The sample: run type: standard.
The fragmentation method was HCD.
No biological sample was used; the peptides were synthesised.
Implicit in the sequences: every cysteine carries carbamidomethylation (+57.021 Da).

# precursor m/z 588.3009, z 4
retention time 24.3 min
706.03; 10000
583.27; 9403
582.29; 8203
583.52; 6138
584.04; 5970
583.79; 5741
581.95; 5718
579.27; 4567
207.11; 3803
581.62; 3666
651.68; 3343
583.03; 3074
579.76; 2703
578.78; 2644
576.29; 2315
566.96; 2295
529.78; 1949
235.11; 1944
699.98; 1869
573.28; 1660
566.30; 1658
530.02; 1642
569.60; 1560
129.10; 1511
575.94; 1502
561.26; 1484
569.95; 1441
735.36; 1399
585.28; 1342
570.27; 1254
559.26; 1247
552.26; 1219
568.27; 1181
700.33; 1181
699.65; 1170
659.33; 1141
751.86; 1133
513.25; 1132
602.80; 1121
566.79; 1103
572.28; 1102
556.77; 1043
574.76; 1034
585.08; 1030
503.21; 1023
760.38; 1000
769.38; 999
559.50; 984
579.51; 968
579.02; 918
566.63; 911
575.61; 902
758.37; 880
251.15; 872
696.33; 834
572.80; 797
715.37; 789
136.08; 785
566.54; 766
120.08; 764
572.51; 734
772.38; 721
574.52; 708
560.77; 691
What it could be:
1) SFYWKAHLIQHERPHSGEK [high]
Elemental formula: C108H156N32O28; Intensity explained: 27%; Bond coverage: 6 of 18
Assignments: 706.03 y17^3; 584.04 p-NH3^4; 207.11 a2; 651.68 y16^3; 529.78 y17^4; 235.11 b2; 566.30 b13^3; 530.02 y17^4 13C; 129.10 y1-H2O; 735.36 b18^3; 659.33 y11^2; 602.80 y10^2; 136.08 immonium Y; 120.08 immonium F